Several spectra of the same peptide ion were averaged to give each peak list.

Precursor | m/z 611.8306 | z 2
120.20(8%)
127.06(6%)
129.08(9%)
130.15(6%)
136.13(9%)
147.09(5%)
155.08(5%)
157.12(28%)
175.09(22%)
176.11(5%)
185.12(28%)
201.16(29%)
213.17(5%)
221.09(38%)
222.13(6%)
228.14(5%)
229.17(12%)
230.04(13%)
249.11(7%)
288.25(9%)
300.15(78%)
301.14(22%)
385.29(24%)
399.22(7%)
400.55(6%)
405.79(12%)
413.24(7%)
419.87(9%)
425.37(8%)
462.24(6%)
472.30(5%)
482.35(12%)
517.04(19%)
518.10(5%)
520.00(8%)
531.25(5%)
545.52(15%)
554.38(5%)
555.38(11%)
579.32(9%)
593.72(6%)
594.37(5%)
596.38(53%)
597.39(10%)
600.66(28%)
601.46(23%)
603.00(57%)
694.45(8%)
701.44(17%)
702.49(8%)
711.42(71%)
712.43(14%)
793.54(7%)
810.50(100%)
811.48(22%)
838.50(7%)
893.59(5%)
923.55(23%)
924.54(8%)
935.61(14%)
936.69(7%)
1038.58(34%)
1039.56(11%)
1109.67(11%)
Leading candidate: LADIVDNGHLR
P(correct): 99%
Mods: none; Monoisotopic mass: 1221.6466 Da; Intensity explained: 66%
Matched peaks: 175.09 (y1), 288.25 (y2), 425.37 (y3), 482.35 (y4), 596.38 (y5), 711.42 (y6), 810.50 (y7), 405.79 (y7(2+)), 923.55 (y8), 462.24 (y8(2+)), 1038.58 (y9), 520.00 (y9(2+)), 1109.67 (y10), 555.38 (y10(2+)), 185.12 (b2), 300.15 (b3), 413.24 (b4), 935.61 (b9), 579.32 (y5-NH3), 694.45 (y6-NH3), 793.54 (y7-NH3), 385.29 (a4), 157.12 (y1-H2O or a2), 603.00 (parent-H2O(2+)), 597.39 (y5 iso1), 712.43 (y6 iso1), 811.48 (y7 iso1), 924.54 (y8 iso1), 936.69 (b9 iso1), 1039.56 (y9 iso1)

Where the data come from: The sample was prepared from Zea mays. Precursors were fragmented using HCD. Expect fragment mass errors of up to 0.5 m/z.